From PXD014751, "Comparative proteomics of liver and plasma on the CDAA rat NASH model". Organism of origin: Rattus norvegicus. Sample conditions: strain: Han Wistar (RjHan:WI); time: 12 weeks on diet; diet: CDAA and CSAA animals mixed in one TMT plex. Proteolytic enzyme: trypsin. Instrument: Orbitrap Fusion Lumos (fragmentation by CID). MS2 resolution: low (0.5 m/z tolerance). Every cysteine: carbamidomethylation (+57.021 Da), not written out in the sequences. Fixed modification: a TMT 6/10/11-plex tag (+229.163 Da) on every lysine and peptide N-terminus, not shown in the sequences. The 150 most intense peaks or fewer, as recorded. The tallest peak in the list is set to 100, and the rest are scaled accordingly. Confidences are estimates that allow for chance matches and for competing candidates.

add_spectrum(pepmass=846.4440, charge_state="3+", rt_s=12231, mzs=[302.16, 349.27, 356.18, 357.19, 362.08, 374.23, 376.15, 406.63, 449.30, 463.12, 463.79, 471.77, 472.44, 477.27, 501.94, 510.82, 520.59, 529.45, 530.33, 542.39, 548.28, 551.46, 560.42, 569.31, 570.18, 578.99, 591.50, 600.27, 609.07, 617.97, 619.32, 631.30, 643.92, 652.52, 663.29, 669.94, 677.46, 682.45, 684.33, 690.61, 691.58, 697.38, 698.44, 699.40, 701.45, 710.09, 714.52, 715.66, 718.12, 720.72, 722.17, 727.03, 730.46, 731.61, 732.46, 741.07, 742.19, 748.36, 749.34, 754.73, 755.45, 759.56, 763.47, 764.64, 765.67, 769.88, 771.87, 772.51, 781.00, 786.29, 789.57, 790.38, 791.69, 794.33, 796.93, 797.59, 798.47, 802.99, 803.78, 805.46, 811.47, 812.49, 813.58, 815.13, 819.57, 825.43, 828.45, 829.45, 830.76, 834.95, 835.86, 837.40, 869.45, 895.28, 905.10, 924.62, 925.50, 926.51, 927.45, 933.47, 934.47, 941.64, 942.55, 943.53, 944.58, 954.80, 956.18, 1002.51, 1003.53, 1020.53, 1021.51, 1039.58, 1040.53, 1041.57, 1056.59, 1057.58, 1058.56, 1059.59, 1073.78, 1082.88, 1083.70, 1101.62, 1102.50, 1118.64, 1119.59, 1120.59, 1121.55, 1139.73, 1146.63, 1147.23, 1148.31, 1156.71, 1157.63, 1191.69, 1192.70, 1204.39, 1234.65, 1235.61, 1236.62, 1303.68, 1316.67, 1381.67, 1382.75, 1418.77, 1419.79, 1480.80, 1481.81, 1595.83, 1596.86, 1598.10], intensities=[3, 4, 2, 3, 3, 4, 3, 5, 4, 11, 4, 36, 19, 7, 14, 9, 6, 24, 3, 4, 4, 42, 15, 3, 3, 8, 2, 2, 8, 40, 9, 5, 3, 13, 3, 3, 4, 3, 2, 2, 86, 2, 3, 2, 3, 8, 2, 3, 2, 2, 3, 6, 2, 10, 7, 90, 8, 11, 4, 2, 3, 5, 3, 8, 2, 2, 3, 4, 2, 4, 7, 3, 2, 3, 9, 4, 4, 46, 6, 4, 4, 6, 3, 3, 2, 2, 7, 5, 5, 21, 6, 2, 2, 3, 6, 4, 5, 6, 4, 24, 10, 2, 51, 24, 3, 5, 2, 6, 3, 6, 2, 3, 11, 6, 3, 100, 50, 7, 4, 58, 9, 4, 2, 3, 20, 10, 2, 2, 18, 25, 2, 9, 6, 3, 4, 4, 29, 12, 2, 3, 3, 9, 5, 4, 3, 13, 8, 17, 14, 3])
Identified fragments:
y3: 374.23
y4: 731.61
y6: 942.55
y6 2+: 471.77
y7: 1057.58
y7 2+: 529.45
y8: 1156.71
y8 2+: 578.99
y9: 1303.68
y9 2+: 652.52
y10: 1418.77
y10 2+: 710.09
y12 2+: 802.99
b3: 619.32
b4: 748.36
b5: 805.46
b6: 933.47
b7: 1020.53
b7 2+: 510.82
b8: 1119.59
b8 2+: 560.42
b9: 1234.65
b9 2+: 617.97
b10: 1381.67
b10 2+: 691.58
b11: 1480.80
b11 2+: 741.07
b12: 1595.83
b15 2+: 1082.88
b16 2+: 1146.63
y3-H2O: 356.18
y7-H2O: 1039.58
y7-NH3: 1040.53
b4-H2O: 730.46
b7-H2O: 1002.51
b8-H2O: 1101.62
b9-H2O 2+: 609.07
b4 iso1: 749.34
b6 iso1: 934.47
y6 iso1: 943.53
b7 iso1: 1021.51
y7-NH3 iso1: 1041.57
y7 iso1: 1058.56
b8-H2O iso1: 1102.50
b8 iso1: 1120.59
y8 iso1: 1157.63
b9 iso1: 1235.61
b10 iso1: 1382.75
y10 iso1: 1419.79
b11 iso1: 1481.81
b12 iso1: 1596.86
Shortlist:
1. IEFEGQSVDFVDPNKQNL (confident, 99%)
Precursor mass error: -4.5 ppm; Bonds covered: 13 of 17; Observed mass: 2536.310 Da; Termini: one end was not made by the enzyme